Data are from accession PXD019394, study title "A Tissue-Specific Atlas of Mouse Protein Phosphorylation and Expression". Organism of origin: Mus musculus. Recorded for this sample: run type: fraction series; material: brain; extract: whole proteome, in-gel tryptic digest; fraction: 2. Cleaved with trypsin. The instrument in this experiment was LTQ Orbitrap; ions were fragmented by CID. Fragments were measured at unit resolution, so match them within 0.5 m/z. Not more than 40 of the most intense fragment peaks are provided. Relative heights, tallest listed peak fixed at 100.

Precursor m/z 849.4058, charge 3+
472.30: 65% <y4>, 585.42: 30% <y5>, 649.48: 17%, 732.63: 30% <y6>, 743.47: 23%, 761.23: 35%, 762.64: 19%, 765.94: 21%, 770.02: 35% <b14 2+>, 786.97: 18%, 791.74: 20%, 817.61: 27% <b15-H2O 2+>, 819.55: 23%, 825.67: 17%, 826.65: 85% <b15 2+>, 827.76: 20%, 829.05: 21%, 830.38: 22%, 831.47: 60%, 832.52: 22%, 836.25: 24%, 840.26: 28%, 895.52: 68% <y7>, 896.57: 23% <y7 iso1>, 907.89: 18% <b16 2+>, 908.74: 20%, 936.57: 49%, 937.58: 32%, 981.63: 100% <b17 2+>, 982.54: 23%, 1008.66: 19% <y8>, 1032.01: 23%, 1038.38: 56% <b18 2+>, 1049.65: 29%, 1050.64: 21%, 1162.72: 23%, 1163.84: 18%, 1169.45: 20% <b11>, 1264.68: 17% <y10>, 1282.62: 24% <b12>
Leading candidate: NAGATC[+57.0215]YMNSVIQQLYM[+15.9949]IPSIR 0.90
Modifications: carbamidomethylation on C6 and oxidation on M17; Formula: C109H176N30O34S3; Matched intensity: 49%; Backbone bonds with an ion: 7 of 21; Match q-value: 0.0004